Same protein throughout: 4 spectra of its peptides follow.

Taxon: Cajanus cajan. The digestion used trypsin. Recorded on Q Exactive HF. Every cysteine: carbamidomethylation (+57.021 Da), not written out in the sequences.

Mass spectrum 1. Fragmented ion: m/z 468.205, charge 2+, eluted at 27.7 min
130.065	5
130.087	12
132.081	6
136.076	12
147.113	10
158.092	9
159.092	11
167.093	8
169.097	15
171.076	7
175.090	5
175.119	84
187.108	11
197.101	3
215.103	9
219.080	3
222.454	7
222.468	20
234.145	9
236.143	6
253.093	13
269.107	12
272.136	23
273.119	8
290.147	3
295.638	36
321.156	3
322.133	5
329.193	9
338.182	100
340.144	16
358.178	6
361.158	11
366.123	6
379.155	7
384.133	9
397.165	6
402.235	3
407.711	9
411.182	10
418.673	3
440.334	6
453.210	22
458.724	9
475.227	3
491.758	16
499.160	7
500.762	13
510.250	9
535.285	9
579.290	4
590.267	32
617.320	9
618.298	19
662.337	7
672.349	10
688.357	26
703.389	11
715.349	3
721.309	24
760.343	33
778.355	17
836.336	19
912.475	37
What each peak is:
136.076 → imm. Y
158.092 → y1-NH3+
175.119 → y1+
187.108 → a2+
215.103 → b2+
253.093 → int. HD
269.107 → int. MH
295.638 → y4++
321.156 → y2-NH3+
338.182 → y2+
361.158 → y5++
384.133 → int. DMH
418.673 → y6++
453.210 → y3+
499.160 → int. DMHD
590.267 → y4+
721.309 → y5+
836.336 → y6+
Top hit: VDMHDYR (confident, 99%)

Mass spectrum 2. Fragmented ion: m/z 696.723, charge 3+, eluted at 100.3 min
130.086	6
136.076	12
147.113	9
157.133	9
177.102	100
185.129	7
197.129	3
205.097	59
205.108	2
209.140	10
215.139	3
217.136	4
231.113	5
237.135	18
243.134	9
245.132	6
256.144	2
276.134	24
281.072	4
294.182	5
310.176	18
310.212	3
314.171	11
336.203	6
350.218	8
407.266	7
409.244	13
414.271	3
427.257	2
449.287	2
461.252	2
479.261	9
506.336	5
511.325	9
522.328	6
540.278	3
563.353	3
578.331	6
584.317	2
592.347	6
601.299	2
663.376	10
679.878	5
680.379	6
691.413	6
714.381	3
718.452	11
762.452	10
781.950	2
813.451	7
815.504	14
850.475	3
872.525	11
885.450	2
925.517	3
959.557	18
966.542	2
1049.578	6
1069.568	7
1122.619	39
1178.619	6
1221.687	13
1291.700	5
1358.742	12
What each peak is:
130.086 → y1-NH3+
136.076 → imm. Y
147.113 → y1+
157.133 → int. AL-CO
177.102 → a2+
185.129 → int. AL
197.129 → int. PV
205.097 → b2+
209.140 → int. VH-CO
215.139 → int. LE-CO
237.135 → int. VH
243.134 → int. LE
276.134 → b3+
294.182 → int. PPV
310.176 → y2+
310.212 → int. PVI
314.171 → int. ALE
336.203 → int. VHV
350.218 → int. IVH
407.266 → int. PPVI
409.244 → y3+
427.257 → int. ALEI
449.287 → int. IVHV
479.261 → int. EIVH
506.336 → int. PPVIV
522.328 → y4+
679.878 → y12++
680.379 → y12++ iso1
718.452 → y6+
815.504 → y7+
850.475 → y15++
872.525 → y8+
959.557 → y9+
966.542 → b9+
1122.619 → y10+
1221.687 → y11+
1358.742 → y12+
Top hit: GFALEIVHVYSGPPVIVYK (confident, 99%)

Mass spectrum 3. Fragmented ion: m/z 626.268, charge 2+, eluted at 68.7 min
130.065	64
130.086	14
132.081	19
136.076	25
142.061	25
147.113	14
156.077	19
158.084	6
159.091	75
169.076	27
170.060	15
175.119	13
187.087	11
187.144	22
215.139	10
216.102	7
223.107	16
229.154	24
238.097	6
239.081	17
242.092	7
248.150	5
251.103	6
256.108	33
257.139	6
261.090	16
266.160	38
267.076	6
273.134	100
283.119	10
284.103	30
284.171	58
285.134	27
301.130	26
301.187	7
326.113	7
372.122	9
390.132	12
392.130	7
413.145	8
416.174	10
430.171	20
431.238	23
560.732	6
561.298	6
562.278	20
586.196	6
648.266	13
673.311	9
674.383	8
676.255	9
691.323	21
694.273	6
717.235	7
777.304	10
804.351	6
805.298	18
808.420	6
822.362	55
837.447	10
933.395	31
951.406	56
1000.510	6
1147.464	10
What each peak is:
130.086 → y1-NH3+
147.113 → y1+
159.091 → imm. W
257.139 → int. FH-CO
261.090 → int. EM
266.160 → y2-H2O+
273.134 → a2+
283.119 → b2-H2O+
284.103 → b2-NH3+
284.171 → y2+
285.134 → int. FH
301.130 → b2+
372.122 → int. EME-H2O
390.132 → int. EME
392.130 → int. MEM
413.145 → b3-NH3+
416.174 → int. MFH
430.171 → b3+
431.238 → y3+
560.732 → y8-NH3++
562.278 → y4+
673.311 → y5-H2O+
691.323 → y5+
804.351 → y6-H2O+
822.362 → y6+
933.395 → y7-H2O+
951.406 → y7+
Top hit: NWEMEMFHK (confident, 99%)

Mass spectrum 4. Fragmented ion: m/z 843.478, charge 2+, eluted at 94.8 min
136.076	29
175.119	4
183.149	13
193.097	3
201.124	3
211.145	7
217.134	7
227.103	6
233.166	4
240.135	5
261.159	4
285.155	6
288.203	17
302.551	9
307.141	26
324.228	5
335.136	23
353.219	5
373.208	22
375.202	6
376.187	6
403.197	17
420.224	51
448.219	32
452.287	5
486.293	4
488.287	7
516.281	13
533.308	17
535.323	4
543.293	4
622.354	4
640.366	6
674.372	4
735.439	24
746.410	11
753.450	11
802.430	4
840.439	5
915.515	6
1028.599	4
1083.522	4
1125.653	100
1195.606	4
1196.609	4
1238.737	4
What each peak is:
136.076 → imm. Y
285.155 → b4+
324.228 → int. IPL
335.136 → int. GGGY
373.208 → y3+
420.224 → a5+
448.219 → b5+
452.287 → int. PLLQ
486.293 → y4+
543.293 → b6-H2O+
640.366 → int. PLLQTS
674.372 → y6+
802.430 → y7+
915.515 → y8+
1028.599 → y9+
1125.653 → y10+
1238.737 → y11+
Top hit: LGGGYIPLLQTSLPEK (confident, 99%)

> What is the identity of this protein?
Pathogen-related protein (KK1_046120, A0A151QS45).

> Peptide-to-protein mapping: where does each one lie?
NWEMEMFHK (41-49), VDMHDYR (50-56), LGGGYIPLLQTSLPEK (81-96), GFALEIVHVYSGPPVIVYK (121-139).

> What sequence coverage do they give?
covered=51; length=216 residues; coverage=24%